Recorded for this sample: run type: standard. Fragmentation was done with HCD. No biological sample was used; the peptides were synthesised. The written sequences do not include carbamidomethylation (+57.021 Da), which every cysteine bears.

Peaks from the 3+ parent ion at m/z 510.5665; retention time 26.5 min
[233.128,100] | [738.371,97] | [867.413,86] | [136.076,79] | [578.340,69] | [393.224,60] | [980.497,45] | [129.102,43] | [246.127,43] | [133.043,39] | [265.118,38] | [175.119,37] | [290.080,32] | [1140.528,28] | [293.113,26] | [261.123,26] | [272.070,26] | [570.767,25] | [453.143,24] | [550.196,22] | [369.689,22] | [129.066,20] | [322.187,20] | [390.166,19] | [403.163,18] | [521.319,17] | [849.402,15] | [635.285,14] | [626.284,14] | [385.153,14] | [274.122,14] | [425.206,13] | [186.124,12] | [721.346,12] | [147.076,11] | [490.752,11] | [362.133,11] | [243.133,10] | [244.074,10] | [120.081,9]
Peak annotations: 120.081 = imm(F), 133.043 = imm(C(cam)), 136.076 = imm(Y), 175.119 = y1, 186.124 = int(GK), 233.128 = a2, 243.133 = int(LE), 246.127 = int(CL-CO), 261.123 = b2, 265.118 = int(YE-CO), 272.070 = int(EC-H2O), 274.122 = int(CL), 290.080 = int(EC), 293.113 = int(YE), 322.187 = y2, 369.689 = y6(2+), 385.153 = int(ECL-H2O), 390.166 = b3, 393.224 = y3, 403.163 = int(ECL), 425.206 = y7-H2O(2+), 453.143 = int(YEC), 490.752 = y8(2+), 521.319 = y4, 550.196 = b4, 570.767 = y9(2+), 578.340 = y5, 626.284 = y10-H2O(2+), 635.285 = y10(2+), 721.346 = y6-NH3, 738.371 = y6, 849.402 = y7-H2O, 867.413 = y7, 980.497 = y8, 1140.528 = y9
Peptide matches:
1. PYECLECGKAFR - 99%
PTMs: only the fixed ones; Chemical formula: C66H100N18O20S2; Theoretical neutral mass: 1528.6803 Da; Precursor mass error: -1.7 ppm; Share of listed intensity explained: 92%; Cleavages seen: 10 of 11; Measured neutral mass: 1528.678 Da; Order taken from the database: P1-Y2